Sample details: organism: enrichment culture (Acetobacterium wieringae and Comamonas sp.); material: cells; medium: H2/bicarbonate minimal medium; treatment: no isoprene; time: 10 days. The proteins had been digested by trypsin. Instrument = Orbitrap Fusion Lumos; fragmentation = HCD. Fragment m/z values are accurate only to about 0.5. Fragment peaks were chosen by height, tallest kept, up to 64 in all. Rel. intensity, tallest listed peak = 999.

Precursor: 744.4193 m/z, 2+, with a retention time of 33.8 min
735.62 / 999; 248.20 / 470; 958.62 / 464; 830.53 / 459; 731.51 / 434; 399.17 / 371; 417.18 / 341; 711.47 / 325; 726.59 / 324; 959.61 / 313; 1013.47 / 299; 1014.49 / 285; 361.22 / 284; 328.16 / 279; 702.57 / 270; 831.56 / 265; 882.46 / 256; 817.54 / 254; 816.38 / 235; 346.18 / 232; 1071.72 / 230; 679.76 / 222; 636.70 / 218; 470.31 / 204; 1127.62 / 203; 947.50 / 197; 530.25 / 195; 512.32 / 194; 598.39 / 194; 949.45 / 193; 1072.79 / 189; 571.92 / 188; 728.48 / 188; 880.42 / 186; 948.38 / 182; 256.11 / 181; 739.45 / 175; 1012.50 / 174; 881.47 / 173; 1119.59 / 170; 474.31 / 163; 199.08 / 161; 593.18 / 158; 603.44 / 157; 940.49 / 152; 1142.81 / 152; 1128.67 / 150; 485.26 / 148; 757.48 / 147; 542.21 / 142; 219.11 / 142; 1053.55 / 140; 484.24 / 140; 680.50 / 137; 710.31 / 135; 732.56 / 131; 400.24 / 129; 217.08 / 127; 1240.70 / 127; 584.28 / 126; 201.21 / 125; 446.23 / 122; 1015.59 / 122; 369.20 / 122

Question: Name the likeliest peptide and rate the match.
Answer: ESEALKVQELLTK
Reliability: confident, 99%

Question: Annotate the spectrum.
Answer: 199.08 -> b(2)-H2O, 217.08 -> b(2), 248.20 -> y(2), 328.16 -> b(3)-H2O, 346.18 -> b(3), 361.22 -> y(3), 399.17 -> b(4)-H2O, 400.24 -> b(4)-H2O+i, 417.18 -> b(4), 474.31 -> y(4), 512.32 -> b(5)-H2O, 530.25 -> b(5), 571.92 -> y(10)^2, 603.44 -> y(5), 636.70 -> y(11)^2, 731.51 -> y(6), 732.56 -> y(6)+i, 735.62 -> p-H2O^2, 739.45 -> b(7)-H2O, 757.48 -> b(7), 830.53 -> y(7), 831.56 -> y(7)+i, 958.62 -> y(8), 959.61 -> y(8)+i, 1071.72 -> y(9), 1072.79 -> y(9)+i, 1127.62 -> b(10), 1128.67 -> b(10)+i, 1142.81 -> y(10), 1240.70 -> b(11)

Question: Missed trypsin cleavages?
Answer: 1: after K6.

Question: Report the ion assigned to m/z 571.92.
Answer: The signal at m/z 571.92 corresponds to y(10)^2, namely the last 10 residues (ALKVQELLTK), charge 2+.